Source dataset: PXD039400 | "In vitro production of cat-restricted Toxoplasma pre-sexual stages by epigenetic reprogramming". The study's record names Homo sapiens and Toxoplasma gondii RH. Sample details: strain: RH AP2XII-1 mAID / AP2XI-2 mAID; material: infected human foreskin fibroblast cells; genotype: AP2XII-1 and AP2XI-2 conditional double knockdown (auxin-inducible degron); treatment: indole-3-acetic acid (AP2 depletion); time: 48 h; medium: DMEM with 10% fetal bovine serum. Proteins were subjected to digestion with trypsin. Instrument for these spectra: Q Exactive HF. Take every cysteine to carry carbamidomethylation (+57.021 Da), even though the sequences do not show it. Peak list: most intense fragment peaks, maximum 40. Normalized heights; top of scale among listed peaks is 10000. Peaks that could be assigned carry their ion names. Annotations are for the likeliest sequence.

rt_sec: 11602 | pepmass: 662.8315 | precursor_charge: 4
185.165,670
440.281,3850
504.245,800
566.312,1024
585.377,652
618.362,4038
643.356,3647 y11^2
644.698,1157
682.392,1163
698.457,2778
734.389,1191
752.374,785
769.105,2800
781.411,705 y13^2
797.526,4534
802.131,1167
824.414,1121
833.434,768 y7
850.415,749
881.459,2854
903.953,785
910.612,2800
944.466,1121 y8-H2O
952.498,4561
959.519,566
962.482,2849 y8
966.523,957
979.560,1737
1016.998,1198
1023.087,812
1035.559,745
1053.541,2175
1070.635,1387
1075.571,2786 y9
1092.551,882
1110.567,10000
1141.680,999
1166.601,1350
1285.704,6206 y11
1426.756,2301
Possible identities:
1) FVAIDAPEEDFEPLLEEDKEGKK: 0.60
Probable co-eluting peptide: LAACLVLTPVLR, 2+, precursor 663.40. Ions: 585.377 [y5], 698.457 [y6], 797.526 [y7], 910.612 [y8], 1141.680 [y10]